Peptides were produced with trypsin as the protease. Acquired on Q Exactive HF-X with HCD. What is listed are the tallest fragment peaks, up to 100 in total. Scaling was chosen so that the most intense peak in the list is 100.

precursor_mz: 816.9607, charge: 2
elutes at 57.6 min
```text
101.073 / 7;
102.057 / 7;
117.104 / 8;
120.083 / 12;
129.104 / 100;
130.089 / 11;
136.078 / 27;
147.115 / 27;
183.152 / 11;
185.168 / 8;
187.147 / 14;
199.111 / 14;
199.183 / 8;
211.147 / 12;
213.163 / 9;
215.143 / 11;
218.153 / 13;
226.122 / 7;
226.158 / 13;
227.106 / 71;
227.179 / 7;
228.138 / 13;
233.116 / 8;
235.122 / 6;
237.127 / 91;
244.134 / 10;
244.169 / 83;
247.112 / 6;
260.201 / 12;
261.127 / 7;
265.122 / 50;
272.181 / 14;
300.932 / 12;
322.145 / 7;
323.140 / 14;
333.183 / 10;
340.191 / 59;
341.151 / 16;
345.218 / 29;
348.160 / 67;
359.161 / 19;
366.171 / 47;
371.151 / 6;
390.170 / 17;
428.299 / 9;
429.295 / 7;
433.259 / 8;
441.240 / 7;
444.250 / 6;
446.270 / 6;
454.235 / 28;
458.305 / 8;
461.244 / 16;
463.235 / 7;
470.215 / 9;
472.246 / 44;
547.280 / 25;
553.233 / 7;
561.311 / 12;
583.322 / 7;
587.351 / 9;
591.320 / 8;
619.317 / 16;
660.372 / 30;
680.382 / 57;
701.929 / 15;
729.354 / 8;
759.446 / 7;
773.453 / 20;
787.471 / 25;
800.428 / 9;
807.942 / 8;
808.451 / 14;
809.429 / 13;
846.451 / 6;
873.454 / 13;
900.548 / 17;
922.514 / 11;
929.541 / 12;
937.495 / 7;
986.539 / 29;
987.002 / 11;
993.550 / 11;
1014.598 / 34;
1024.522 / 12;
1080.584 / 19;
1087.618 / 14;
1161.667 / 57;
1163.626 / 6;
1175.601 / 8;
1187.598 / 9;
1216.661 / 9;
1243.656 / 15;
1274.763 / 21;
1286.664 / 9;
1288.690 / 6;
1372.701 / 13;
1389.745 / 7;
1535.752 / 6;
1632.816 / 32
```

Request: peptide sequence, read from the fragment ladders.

The precursor, m/z 816.9607 with charge state 2+, has neutral mass 1631.907 Da.

y ladder (C-terminus first), start = water + proton (19.018):
y1 147.115: +128.097 = K
y2 244.169: +97.054 = P
y3 345.218: +101.049 = T
y4 458.305: +113.087 = L/I
y5 587.351: +129.046 = E
y7 787.471: +200.120 = possibly L/I + S, or T + V (order not shown)
y8 900.548: +113.077 = L/I
y9 1014.598: +114.050 = N
y10 1161.667: +147.069 = F
y11 1274.763: +113.096 = L/I
Interval from the last y ion to the full peptide (MH+): 358.15 = a stretch of undetermined residues

We read the b series from the N-terminus, starting from a proton (1.007):
b? 359.161: +358.154 = a stretch of undetermined residues
b? 472.246: +113.085 = L/I
b? 619.317: +147.071 = F
b? 846.451: +227.134 = possibly A + R, or L/I + N, or Q + V (order not shown)
b? 1175.601: +329.150 = a stretch of undetermined residues
b? 1288.690: +113.089 = L/I
b? 1389.745: +101.055 = T
MH+ less water exceeds the last b ion by 225.16, corresponding to possibly K + P (order not shown)

What the steps support is <358.154>LFNL<200.120>ELTPK; they leave the rest open. Any L could be I.

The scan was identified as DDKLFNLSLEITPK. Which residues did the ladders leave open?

358.154 Da is DDK, whose residues add up to 358.149.
200.120 Da is SL, whose residues add up to 200.116.
Whole peptide: calculated 1631.877 Da, measured 1631.907.

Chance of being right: 0.99
Fragment annotation:
y1+: 147.115
y2+: 244.169
y3+: 345.218
y4+: 458.305
y5+: 587.351
y7+: 787.471
y8+: 900.548
y9+: 1014.598
y10+: 1161.667
y11+: 1274.763
y12++: 701.929
y13++: 759.446
b3+: 359.161
b4+: 472.246
b5+: 619.317
b7+: 846.451
b10+: 1175.601
b11+: 1288.690
b12+: 1389.745
y1-H2O+: 129.104
y1-NH3+: 130.089
y2-H2O+: 226.158
b3-H2O+: 341.151
b4-H2O+: 454.235
a4+: 444.250
a5+: 591.320
prec-NH3++: 808.451
EITP internal: 441.240
E immonium: 102.057
F immonium: 120.083